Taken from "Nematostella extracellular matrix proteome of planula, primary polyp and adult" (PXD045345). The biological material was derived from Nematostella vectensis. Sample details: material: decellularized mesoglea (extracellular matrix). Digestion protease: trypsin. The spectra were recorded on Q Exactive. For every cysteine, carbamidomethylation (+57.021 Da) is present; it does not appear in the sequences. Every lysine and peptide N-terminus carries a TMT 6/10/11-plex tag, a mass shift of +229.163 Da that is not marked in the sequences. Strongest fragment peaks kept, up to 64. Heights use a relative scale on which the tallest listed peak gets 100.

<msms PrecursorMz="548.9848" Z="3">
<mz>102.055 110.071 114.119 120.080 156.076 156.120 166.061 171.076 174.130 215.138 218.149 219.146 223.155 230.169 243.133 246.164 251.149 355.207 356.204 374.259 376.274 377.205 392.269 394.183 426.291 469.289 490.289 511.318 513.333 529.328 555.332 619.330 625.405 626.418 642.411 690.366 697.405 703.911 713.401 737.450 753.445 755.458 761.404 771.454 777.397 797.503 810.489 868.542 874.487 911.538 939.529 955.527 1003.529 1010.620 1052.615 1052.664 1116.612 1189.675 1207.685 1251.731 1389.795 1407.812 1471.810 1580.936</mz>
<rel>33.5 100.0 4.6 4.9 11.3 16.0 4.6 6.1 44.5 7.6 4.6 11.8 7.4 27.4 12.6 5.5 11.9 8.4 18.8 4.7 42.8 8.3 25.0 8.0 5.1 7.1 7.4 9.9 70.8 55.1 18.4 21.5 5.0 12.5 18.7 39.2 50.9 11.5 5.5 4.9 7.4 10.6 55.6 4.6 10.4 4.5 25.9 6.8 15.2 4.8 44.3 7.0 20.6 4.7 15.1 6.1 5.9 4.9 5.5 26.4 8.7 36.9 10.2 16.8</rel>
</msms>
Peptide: M[Oxidation]LEAALELH[Oxidation]K
Confidence in the match: 0.90
Elemental formula: C67[13C]8H127N15[15N]2O21S; Explained intensity: 56%; Backbone bonds with an ion: 9 of 9; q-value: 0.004; Precursor neutral mass: 1643.933 Da
Ion assignments:
| m/z | ion |
|---|---|
| 110.071 | H immonium |
| 761.404 | b5+ |
| 529.328 | y2+ |
| 697.405 | b5-CH4SO+ |
| 939.529 | b7-CH4SO+ |
| 376.274 | y1+ |
| 690.366 | b4+ |
| 102.055 | E immonium |
| 230.169 | whole tag |
| 810.489 | b6-CH4SO+ |
| 619.330 | b3+ |
| 1003.529 | b7+ |
| 642.411 | y3+ |
| 555.332 | b3-CH4SO+ |
| 874.487 | b6+ |
| 1052.615 | b8-CH4SO+ |
| 511.318 | y2-H2O+ |
| 377.205 | b1+ |
| 490.289 | b2+ |
| 753.445 | y4-H2O+ |
| 469.289 | y6-H2O++ |
| 1116.612 | b8+ |
| 426.291 | b2-CH4SO+ |
| 771.454 | y4+ |